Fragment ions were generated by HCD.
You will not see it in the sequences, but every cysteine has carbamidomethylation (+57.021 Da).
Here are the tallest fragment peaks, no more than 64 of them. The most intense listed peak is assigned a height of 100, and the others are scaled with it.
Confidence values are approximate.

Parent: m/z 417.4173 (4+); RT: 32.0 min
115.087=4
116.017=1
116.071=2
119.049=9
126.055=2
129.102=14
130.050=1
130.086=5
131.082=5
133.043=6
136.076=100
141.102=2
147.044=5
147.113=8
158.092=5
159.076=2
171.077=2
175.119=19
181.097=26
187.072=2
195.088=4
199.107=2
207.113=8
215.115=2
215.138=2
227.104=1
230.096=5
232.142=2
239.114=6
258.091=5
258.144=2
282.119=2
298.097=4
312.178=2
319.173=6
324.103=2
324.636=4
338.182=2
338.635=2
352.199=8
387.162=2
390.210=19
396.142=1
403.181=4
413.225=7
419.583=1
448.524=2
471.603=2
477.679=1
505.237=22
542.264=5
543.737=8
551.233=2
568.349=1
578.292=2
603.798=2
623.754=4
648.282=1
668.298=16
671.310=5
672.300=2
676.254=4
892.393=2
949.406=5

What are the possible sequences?
YCPCHGSHYDASGR
Estimated probability: 99%
Alternatives: none in contention

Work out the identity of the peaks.
131.08	int. AS-CO
133.04	imm. C(cam)
136.08	imm. Y
158.09	y1-NH3
159.08	int. AS
175.12	y1
187.07	int. DA
195.09	int. HG
215.12	y2-NH3
230.10	int. CP-CO
232.14	y2
258.09	int. CP
282.12	int. HGS
298.10	int. CH
319.17	y3
324.10	b2
390.21	y4
403.18	y7 2+
448.52	y12 3+
505.24	y5
543.74	y10 2+
623.75	y11 2+
668.30	y6
892.39	y8
949.41	y9

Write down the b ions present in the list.
b2.

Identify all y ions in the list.
y1, y2, y3, y4, y5, y6, y7, y8, y9, y10, y11 and y12.

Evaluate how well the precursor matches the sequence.
The error is -0.7 ppm relative to the theoretical m/z of 417.4176.

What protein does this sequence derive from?
Putative cytochrome b-c1 complex subunit Rieske-like protein 1 (UQCRFS1P1, P0C7P4), residues 244 to 257 (shared; other genes: 1).